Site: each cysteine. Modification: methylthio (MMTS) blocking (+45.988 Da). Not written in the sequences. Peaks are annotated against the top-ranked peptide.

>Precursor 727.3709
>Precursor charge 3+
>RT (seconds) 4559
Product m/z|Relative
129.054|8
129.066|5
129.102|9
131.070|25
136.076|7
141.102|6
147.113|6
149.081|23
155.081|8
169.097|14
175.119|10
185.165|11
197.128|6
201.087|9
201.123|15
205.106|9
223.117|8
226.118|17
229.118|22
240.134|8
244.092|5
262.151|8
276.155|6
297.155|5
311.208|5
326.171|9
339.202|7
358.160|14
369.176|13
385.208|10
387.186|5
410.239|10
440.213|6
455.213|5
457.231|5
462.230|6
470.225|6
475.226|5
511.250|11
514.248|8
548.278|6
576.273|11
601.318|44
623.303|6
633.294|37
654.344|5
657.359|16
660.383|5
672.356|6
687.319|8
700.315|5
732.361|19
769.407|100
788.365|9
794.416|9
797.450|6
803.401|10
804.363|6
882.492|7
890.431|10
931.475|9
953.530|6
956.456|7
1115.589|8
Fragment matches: 147.113: y1 +K, 276.155: y2 +E, 601.318: y5 +PVE, 672.356: y6 +A, 769.407: y7 +P, 385.208: y7(2+), 882.492: y8 +I, 953.530: y9 +A, 229.118: b2 +VE, 358.160: b3 +E, 457.231: b4 +V, 687.319: b6 +TE, 788.365: b7 +T, 956.456: b9 +PA, 129.102: y1-H2O, 387.186: y3-H2O, 654.344: y6-H2O, 803.401: y16-NH3(2+), 201.123: a2, 240.134: internal PAA, 326.171: internal PVE, 369.176: internal PAAE, 440.213: internal PAAEA, 455.213: internal PVEE, 511.250: internal PAAEAA, 623.303: internal PAPVEE
Proposed peptide: VEEVTETPAAEAAIPAPVEEK (confidence 99%)
Mods: none
Formula: C95H154N22O36
Calculated monoisotopic mass: 2179.0896 Da
Precursor mass error: +0.6 ppm
Backbone bonds with an ion: 13 of 20
Protein: Elongation factor Ts, mitochondrial (EFTS, A0A176WAV9)
Species: Marchantia polymorpha
Precursor neutral mass: 2179.091 Da
Residues whose order the peaks leave open: V1-E2, T5-E6, P8-A9, A10-A12, P17-E19

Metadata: Organism of origin: Marchantia polymorpha. The digesting enzyme was trypsin. Fragmentation by HCD; spectra measured on Orbitrap Exploris 480.